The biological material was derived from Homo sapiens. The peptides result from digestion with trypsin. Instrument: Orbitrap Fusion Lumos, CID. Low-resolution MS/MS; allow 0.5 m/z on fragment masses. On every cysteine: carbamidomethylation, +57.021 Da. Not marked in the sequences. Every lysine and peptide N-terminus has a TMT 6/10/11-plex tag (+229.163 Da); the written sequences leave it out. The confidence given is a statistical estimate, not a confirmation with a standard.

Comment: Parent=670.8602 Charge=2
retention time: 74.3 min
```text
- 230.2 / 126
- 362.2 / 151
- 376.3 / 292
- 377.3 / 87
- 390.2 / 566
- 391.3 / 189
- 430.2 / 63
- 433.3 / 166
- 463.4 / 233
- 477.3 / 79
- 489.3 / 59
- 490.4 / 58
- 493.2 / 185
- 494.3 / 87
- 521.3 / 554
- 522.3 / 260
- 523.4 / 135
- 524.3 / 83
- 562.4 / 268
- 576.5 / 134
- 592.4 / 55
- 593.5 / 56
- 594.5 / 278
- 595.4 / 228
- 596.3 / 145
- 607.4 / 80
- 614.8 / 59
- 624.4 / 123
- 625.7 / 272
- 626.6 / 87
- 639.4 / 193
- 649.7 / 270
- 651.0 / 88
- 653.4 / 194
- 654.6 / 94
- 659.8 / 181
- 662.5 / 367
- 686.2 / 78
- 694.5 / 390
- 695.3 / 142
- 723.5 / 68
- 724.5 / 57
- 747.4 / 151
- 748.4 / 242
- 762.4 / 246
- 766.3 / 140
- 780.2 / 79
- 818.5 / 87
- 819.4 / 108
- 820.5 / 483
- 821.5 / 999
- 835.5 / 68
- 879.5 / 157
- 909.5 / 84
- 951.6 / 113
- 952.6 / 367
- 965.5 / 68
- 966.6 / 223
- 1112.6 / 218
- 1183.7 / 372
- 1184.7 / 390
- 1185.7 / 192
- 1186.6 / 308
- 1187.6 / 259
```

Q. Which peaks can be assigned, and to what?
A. a1 at 362.2; y1 at 376.3; y1+i at 377.3; b1 at 390.2; b1+i at 391.3; a2 at 493.2; b2 at 521.3; b2+i at 522.3; y2 at 523.4; y3-H2O at 576.5; y3 at 594.5; y4 at 723.5; b4 at 747.4; b5 at 818.5; y5 at 820.5; y6 at 951.6; b6 at 965.5

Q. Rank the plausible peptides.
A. CMPEAFK - 0.99

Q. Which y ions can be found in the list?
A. y1, y2, y3, y4, y5 and y6.